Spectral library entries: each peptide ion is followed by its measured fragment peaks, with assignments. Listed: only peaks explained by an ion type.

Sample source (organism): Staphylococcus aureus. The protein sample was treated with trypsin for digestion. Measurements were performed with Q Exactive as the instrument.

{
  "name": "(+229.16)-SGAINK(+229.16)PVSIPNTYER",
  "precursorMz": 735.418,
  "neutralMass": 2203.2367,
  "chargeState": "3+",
  "moz": [136.076, 175.119, 212.103, 230.170, 313.150, 317.202, 445.261, 558.345, 672.388, 729.416, 762.341, 779.368, 892.452, 979.482, 1001.651, 1029.646, 1078.554, 1175.605, 1197.772, 1225.766, 1294.789, 1312.798, 1397.888, 1407.873, 1425.883, 1532.861, 1646.904],
  "relInt": [16, 66, 10, 100, 12, 13, 30, 19, 22, 9, 15, 64, 11, 28, 40, 71, 9, 84, 16, 32, 12, 61, 26, 11, 48, 12, 13],
  "label": ["imm Y", "y1", "int. PN", "cleaved tag", "int. PNT", "b1", "b3", "b4", "b5", "precursor-18^3", "y6-17", "y6", "y7", "y8", "a6", "b6", "y9", "y10", "a8", "b8", "b9-18", "b9", "a10", "b10-18", "b10", "y11", "y12"]
}
Posterior probability: 0.99